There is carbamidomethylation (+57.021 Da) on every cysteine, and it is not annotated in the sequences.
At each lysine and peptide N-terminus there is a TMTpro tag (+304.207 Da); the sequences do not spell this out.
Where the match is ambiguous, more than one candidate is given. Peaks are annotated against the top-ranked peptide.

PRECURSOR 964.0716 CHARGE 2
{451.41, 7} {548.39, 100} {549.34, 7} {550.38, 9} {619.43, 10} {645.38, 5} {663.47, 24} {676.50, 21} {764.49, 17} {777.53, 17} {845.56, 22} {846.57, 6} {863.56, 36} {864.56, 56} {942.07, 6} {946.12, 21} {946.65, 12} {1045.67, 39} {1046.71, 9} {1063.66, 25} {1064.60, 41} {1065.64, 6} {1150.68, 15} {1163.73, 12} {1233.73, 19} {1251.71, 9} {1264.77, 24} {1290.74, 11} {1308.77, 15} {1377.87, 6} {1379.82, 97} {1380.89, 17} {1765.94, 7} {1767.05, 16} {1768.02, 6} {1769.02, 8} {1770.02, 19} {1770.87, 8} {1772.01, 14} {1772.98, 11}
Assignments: 451.41 [y1 +K], 548.39 [y2 +P], 619.43 [y3 +A], 676.50 [y4 +G], 777.53 [y5 +T], 864.56 [y6 +S], 1064.60 [y8 +TV], 1163.73 [y9 +V], 1264.77 [y10 +T], 1377.87 [y11 +I], 550.38 [b3 +GST], 663.47 [b4 +I], 764.49 [b5 +T], 863.56 [b6 +V], 1063.66 [b8 +TV], 1150.68 [b9 +S], 1251.71 [b10 +T], 1308.77 [b11 +G], 1379.82 [b12 +A], 645.38 [b4-H2O], 845.56 [b6-H2O], 1045.67 [b8-H2O], 1233.73 [b10-H2O], 1290.74 [b11-H2O], 946.65 [b7-H2O or y7-NH3], 549.34 [y2 iso1], 1046.71 [b8-H2O iso1], 1065.64 [y8 iso1], 1380.89 [b12 iso1]
Leading candidate: GSTITVTVSTGAPK, very strong, 99%
Modified residues: only the fixed ones; Formula: C72[13C]14H149N17[15N]4O27; Calculated mass: 1926.1283 Da; Precursor error: +0.2 ppm; Explained intensity: 85%; Species: Streptomyces formicae

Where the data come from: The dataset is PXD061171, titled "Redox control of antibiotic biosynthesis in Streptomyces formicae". The sample was prepared from Streptomyces formicae. Recorded for this sample: material: whole-cell biomass; medium: SFM agar; time: 5 days growth. Digestion enzyme: trypsin. Fragmentation was carried out by CID, with Orbitrap Eclipse as the instrument. Low-resolution MS/MS; allow 0.5 m/z on fragment masses.